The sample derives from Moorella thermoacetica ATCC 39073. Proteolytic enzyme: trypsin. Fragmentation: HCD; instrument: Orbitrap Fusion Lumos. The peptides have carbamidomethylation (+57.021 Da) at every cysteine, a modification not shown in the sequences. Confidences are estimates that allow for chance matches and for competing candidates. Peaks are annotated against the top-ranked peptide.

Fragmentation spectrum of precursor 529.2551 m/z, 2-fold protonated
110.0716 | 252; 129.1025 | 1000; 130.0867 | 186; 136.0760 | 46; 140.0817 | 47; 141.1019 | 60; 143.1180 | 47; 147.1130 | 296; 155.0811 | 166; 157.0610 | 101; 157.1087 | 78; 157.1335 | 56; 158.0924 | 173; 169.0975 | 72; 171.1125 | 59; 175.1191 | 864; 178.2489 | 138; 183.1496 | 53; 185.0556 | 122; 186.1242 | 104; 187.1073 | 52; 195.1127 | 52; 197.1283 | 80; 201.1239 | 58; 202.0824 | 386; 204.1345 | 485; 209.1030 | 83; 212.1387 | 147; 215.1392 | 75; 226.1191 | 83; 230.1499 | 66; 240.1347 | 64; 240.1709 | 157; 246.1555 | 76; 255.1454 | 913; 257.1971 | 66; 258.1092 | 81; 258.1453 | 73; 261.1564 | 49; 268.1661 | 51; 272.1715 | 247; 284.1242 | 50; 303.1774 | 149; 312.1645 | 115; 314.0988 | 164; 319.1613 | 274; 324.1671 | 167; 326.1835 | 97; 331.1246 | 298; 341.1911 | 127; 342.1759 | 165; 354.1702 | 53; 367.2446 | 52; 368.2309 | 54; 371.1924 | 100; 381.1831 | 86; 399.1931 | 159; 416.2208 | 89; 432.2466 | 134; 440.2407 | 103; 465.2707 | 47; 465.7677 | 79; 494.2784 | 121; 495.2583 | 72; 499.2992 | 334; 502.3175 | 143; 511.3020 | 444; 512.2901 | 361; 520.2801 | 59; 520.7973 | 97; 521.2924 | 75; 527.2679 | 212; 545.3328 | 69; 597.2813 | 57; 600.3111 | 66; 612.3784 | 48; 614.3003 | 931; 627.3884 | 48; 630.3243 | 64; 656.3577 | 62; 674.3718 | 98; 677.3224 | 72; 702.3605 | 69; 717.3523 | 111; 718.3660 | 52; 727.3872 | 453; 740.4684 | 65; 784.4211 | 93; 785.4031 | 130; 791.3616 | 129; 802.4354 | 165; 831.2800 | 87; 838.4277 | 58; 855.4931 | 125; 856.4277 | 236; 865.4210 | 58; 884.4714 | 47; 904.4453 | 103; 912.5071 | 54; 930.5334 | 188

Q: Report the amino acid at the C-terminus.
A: Residue: arginine (R).

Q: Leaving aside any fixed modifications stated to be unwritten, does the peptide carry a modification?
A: None to report.

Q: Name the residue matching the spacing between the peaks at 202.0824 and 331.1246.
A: The distance between the peaks is 129.0422, which fits the residue mass of glutamate (E), 129.0426.

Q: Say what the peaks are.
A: 110.07: imm(H), 157.11: y1-H2O, 158.09: y1-NH3, 175.12: y1, 185.06: b2-NH3, 202.08: b2, 246.16: y2, 314.10: b3-NH3, 331.12: b3, 440.24: y4, 527.27: y5, 614.30: y6, 727.39: y7, 856.43: y8

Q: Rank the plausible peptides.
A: SNEISSGHAR (99%)

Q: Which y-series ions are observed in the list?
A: y1, y2, y4, y5, y6, y7 and y8.